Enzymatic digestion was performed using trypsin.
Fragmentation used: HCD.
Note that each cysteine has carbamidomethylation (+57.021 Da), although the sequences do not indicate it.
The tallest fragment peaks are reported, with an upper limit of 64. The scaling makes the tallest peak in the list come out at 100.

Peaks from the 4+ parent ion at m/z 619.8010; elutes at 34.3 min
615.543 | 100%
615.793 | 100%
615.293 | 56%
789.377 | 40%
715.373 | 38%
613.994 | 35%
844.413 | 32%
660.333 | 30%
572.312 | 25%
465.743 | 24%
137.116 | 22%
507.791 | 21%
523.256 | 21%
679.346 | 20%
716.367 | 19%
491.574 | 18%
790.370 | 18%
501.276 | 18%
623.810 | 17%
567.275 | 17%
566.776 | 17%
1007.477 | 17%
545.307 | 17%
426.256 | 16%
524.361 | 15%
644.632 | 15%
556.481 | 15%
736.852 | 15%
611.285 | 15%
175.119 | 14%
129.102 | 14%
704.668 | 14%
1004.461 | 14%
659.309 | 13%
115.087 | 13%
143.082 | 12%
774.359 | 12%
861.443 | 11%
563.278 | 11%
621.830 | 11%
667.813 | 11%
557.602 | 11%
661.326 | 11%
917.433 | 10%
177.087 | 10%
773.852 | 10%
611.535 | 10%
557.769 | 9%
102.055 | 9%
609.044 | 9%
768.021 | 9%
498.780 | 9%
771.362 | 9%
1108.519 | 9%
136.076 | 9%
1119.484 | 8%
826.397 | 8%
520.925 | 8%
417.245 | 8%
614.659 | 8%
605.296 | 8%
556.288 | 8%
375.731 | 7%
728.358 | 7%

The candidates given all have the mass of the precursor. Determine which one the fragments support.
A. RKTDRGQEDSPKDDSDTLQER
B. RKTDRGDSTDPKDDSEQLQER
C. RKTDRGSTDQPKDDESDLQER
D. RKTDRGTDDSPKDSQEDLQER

D

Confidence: 99%
Fragment matches: 175.119 -> y1 +R, 545.307 -> y4 +LQE, 660.333 -> y5 +D, 789.377 -> y6 +E, 917.433 -> y7 +Q, 1004.461 -> y8 +S, 1119.484 -> y9 +D, 773.852 -> y13^2, 659.309 -> y17^3, 501.276 -> b4, 465.743 -> b8^2, 523.256 -> b9^2 +D, 566.776 -> b10^2 +S, 615.293 -> b11^2 +P, 679.346 -> b12^2 +K, 736.852 -> b13^2 +D, 491.574 -> b13^3, 844.413 -> b15^2 +SQ, 563.278 -> b15^3, 644.632 -> b17^3 +ED, 768.021 -> b20^3 +LQE, 771.362 -> y6-18, 615.793 -> y10-17^2, 557.769 -> b10-18^2, 728.358 -> b13-17^2, 615.543 -> p-17^4, 102.055 -> imm(E), 567.275 -> b10^2 13C, 774.359 -> y13^2 13C